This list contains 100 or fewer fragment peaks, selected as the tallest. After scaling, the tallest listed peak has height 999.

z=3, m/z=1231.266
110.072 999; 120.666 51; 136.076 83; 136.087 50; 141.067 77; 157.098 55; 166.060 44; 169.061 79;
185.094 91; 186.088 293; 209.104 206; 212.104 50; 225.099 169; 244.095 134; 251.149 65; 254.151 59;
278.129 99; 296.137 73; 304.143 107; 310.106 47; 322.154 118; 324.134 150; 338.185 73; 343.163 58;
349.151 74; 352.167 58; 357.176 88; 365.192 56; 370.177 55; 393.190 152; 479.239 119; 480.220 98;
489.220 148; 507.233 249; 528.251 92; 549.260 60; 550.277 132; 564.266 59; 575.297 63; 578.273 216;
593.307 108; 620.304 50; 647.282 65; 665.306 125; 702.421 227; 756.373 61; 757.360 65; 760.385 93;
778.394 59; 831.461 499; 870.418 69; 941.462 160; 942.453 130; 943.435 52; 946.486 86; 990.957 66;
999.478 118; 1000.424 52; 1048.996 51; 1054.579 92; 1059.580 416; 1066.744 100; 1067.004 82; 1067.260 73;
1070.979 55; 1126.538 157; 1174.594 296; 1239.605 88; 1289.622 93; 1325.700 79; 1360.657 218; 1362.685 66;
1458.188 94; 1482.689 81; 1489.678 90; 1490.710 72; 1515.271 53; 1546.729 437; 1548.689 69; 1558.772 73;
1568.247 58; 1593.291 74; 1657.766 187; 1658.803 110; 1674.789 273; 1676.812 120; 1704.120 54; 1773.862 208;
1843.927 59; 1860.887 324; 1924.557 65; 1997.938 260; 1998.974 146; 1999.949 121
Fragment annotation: 110.072 -> Imm-H | 831.461 -> y(7) | 1546.729 -> y(14) | 1059.580 -> y(9) | 1860.887 -> y(17) | 1174.594 -> y(10) | 186.088 -> b(2) | 1674.789 -> y(15) | 1997.938 -> y(18) | 507.233 -> b(5) | 702.421 -> y(6) | 1360.657 -> y(12) | 578.273 -> b(6) | 1773.862 -> y(16) | 209.104 -> internal HA | 1657.766 -> y(15)-NH3 | 225.099 -> internal SH | 941.462 -> b(9) | 1126.538 -> b(11) | 393.190 -> internal PSHA | 489.220 -> b(5)-H2O | 1998.974 -> y(18) 13C | 244.095 -> internal QD | 550.277 -> a(6) | 942.453 -> b(9) 13C | 665.306 -> b(7) | 1999.949 -> y(18) 13C2 | 1676.812 -> b(16)-H2O | 479.239 -> a(5) | 999.478 -> y(18)^2 | 322.154 -> internal PSH | 593.307 -> internal PSHASL | 304.143 -> internal PSH-H2O | 278.129 -> internal SHA-H2O | 480.220 -> internal PSHAS | 760.385 -> b(8)-H2O | 1289.622 -> y(11) | 528.251 -> b(10)^2 | 185.094 -> internal PS | 1489.678 -> y(13) | 357.176 -> internal LQD | 1239.605 -> b(12) | 946.486 -> y(8) | 136.076 -> Imm-Y | 1482.689 -> b(14) | 169.061 -> b(2)-NH3 | 1593.291 -> y(29)^2 | 349.151 -> internal YNA | 296.137 -> internal SHA | 338.185 -> internal LHS | 990.957 -> y(18)-NH3^2 | 251.149 -> internal LH | 647.282 -> b(7)-H2O | 778.394 -> b(8) | 352.167 -> b(4)-H2O | 343.163 -> internal QDV | 157.098 -> internal PS-CO | 370.177 -> b(4) | 212.104 -> internal NP | 620.304 -> b(12)^2
Top candidate: ANPSHASLYNALQDVLHSVQGEADDLDEARELTL (99%)
Modifications: none
Formula: C157H247N45O58
Calculated monoisotopic mass: 3690.7762 Da
Neutral mass: 3690.776 Da
Cleavage: one end was not made by the enzyme

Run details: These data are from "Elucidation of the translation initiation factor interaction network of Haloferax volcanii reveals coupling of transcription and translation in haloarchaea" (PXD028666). Species sampled: Haloferax volcanii. Sample conditions: material: cytoplasmic extract, nickel affinity eluate; extract: His6-tag co-affinity isolation, tryptic digest. Digestion enzyme: trypsin. Recorded with HCD fragmentation (instrument: LTQ Orbitrap Velos).